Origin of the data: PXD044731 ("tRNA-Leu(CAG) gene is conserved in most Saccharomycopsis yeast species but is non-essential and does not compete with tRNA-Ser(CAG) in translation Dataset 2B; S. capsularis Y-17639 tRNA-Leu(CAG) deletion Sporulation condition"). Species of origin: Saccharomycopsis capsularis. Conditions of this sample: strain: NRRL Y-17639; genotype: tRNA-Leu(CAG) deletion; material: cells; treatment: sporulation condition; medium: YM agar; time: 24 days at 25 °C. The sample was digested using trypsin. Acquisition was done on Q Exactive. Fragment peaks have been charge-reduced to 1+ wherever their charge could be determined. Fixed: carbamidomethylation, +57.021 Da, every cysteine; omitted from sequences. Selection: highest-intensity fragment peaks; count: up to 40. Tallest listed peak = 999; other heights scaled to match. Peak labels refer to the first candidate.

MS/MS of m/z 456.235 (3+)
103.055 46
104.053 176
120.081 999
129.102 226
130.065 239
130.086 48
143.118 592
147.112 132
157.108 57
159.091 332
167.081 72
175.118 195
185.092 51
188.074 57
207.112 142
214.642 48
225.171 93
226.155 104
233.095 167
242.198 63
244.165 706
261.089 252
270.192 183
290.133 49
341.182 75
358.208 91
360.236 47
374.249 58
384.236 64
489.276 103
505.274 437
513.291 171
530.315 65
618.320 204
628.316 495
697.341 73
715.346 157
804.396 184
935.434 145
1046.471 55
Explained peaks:
- 147.11: y1
- 244.17: y2
- 358.21: y3
- 505.27: y4
- 270.19: b2
- 513.29: b4
- 628.32: b5
- 715.35: b6
- 129.10: y1-H2O
- 130.09: y1-NH3
- 226.16: y2-H2O
- 341.18: y3-NH3
- 697.34: b6-H2O
- 242.20: a2
- 120.08: Imm-F
- 159.09: Imm-W
Rank 1: RLWGDSFFNPK [almost certain]
Chemical formula: C65H91N17O16 | Matched intensity: 58% | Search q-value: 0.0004 | Protein: Elongation factor 2 (DASC09_040460, A0AAV5QQ82) | Observed mass: 1365.683 Da | Residues the ladder does not order: R1-L2, W3-G4